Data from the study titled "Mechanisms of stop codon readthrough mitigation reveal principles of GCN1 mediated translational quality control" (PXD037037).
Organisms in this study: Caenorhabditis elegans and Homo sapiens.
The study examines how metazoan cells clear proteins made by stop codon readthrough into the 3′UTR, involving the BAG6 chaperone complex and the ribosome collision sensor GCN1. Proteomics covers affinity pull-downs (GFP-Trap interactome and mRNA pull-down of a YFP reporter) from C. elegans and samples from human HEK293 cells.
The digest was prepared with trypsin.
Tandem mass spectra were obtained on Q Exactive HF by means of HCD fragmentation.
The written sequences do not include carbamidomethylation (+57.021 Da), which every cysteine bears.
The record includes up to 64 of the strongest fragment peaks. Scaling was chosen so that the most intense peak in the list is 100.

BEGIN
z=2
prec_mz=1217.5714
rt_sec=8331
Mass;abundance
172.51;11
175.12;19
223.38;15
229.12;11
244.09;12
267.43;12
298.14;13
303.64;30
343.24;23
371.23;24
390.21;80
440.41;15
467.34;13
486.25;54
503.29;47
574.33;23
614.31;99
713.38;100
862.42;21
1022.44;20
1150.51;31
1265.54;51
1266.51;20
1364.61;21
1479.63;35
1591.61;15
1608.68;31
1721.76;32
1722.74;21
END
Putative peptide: (+27.99)-KTLDQVLEDVDQCCQALSQR
How sure: 0.90
Molecular formula: C98H164N30O38S2 | Monoisotopic mass: 2433.1264 Da | Error: +0.7 ppm | Cleavages seen: 15 of 19 | Taxon: Homo sapiens | Measured neutral mass: 2433.128 Da | Residues whose order the peaks leave open: K1-L3, C14-Q15, S18-Q19
Peak labels: 175.12 (y1), 229.12 (internal-LD), 244.09 (internal-DQ), 343.24 (a3), 371.23 (b3), 390.21 (y3), 486.25 (b4), 503.29 (y4), 574.33 (y5), 614.31 (b5), 713.38 (b6), 862.42 (y7), 1022.44 (y8), 1150.51 (y9), 1265.54 (y10), 1364.61 (y11), 1479.63 (y12), 1608.68 (y13), 1721.76 (y14)